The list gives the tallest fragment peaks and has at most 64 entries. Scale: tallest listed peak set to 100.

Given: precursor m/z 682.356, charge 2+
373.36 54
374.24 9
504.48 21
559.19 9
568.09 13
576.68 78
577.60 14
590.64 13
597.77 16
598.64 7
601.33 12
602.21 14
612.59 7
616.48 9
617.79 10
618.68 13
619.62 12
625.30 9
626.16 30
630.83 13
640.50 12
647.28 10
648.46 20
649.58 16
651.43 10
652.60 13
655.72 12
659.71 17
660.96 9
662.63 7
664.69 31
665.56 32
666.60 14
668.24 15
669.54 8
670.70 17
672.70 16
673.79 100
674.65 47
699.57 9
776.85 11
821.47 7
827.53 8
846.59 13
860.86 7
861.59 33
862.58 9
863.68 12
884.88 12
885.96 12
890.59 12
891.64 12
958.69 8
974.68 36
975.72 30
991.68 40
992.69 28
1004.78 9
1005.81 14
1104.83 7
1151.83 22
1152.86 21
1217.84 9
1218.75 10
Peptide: LVFNNQFQPEK
Match probability: 99%
Molecular formula: C63H94N16O18 | Theoretical neutral mass: 1362.6932 Da | Explained intensity: 38% | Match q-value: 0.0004 | From protein: thioredoxin-dependent peroxiredoxin (SELMODRAFT_105456, D8RQ35) | Protein positions: 129-139 | Residues whose order the peaks leave open: N5-Q6, P9-E10
Identified fragments: {"373.36": "y3", "374.24": "y3 13C", "576.68": "y9^2+", "626.16": "y10^2+", "648.46": "y5", "673.79": "p-18^2+", "699.57": "b6-17", "846.59": "b7-17", "863.68": "b7", "890.59": "y7", "991.68": "b8", "992.69": "b8 13C", "1004.78": "y8", "1151.83": "y9", "1217.84": "b10"}

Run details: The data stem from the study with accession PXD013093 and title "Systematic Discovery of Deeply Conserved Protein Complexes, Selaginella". Organism of origin: Selaginella moellendorffii. Sample details: run type: fraction series; material: green tissue; extract: native protein extract, size exclusion chromatography; fraction: SEC fraction 06. Protease: trypsin. The data come from Orbitrap Fusion Lumos. Fragment masses are of low resolution, good to about 0.5 m/z.